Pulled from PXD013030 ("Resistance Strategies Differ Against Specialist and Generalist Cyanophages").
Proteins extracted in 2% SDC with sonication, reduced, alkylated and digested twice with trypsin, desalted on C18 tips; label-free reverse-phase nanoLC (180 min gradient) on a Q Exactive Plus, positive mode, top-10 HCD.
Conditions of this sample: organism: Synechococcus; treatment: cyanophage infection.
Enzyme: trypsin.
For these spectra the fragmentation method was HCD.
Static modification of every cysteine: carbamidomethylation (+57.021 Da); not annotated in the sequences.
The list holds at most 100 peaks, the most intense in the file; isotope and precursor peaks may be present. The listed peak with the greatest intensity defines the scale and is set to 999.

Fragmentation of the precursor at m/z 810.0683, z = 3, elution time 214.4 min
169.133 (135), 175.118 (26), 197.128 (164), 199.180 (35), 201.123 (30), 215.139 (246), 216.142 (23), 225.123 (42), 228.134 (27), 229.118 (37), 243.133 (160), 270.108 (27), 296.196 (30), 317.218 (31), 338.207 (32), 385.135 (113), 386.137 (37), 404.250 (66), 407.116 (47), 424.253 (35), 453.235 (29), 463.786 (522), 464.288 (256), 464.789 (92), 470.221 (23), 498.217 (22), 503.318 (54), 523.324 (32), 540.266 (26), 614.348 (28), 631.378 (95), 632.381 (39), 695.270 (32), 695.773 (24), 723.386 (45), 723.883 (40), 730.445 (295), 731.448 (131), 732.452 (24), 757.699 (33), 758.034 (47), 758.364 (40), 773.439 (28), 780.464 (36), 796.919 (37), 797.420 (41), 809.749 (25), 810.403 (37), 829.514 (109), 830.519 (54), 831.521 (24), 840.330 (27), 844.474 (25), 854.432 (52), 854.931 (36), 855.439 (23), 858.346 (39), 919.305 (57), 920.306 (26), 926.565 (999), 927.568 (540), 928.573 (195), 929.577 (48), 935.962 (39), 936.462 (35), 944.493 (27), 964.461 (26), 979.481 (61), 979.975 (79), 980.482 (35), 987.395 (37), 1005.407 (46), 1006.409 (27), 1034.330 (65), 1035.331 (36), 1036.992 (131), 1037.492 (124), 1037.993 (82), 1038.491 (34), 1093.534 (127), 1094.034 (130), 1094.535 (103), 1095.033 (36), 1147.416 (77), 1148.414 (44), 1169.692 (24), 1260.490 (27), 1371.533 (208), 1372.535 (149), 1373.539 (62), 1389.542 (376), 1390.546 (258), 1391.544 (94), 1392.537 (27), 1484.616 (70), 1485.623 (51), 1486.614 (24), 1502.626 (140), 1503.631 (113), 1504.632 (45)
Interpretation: ELLDSYDFPGDDIPVVQVSGLK with a sodium ion in place of a proton (+21.982 Da) (unlocalised) (fairly high, 90%)
Measured neutral mass: 2427.183 Da
Annotated peaks: 317.218 is y3 | 404.250 is y4 | 503.318 is y5 | 631.378 is y6 | 730.445 is y7 | 829.514 is y8 | 926.565 is y9 | 463.786 is y9++ | 723.386 is y14++ | 796.919 is y15++ | 854.432 is y16++ | 935.962 is y17++ | 979.481 is y18++ | 1036.992 is y19++ | 1093.534 is y20++ | 243.133 is b2 | 1389.542 is b12 | 1502.626 is b13 | 614.348 is y6-NH3 | 225.123 is b2-H2O | 338.207 is b3-H2O | 453.235 is b4-H2O | 540.266 is b5-H2O | 1371.533 is b12-H2O | 1484.616 is b13-H2O | 215.139 is a2 | 169.133 is PV-CO internal | 197.128 is PV internal | 201.123 is LD-CO internal | 228.134 is VQ internal | 229.118 is LD internal | 296.196 is PVV internal | 407.116 is PGD[Cation:Na]D internal | 424.253 is PVVQ internal | 523.324 is PVVQV internal | 216.142 is a2 isotope | 464.288 is y9++ isotope | 464.789 is y9++ 2nd isotope | 632.381 is y6 isotope | 723.883 is y14++ isotope | 731.448 is y7 isotope | 732.452 is y7 2nd isotope | 797.420 is y15++ isotope | 830.519 is y8 isotope | 831.521 is y8 2nd isotope | 854.931 is y16++ isotope | 855.439 is y16++ 2nd isotope | 927.568 is y9 isotope | 928.573 is y9 2nd isotope | 929.577 is y9 3rd isotope | 936.462 is y17++ isotope | 979.975 is y18++ isotope | 980.482 is y18++ 2nd isotope | 1037.492 is y19++ isotope | 1037.993 is y19++ 2nd isotope | 1038.491 is y19++ 3rd isotope | 1094.034 is y20++ isotope | 1094.535 is y20++ 2nd isotope | 1095.033 is y20++ 3rd isotope | 1372.535 is b12-H2O isotope | 1373.539 is b12-H2O 2nd isotope | 1390.546 is b12 isotope | 1391.544 is b12 2nd isotope | 1392.537 is b12 3rd isotope | 1485.623 is b13-H2O isotope | 1486.614 is b13-H2O 2nd isotope | 1503.631 is b13 isotope | 1504.632 is b13 2nd isotope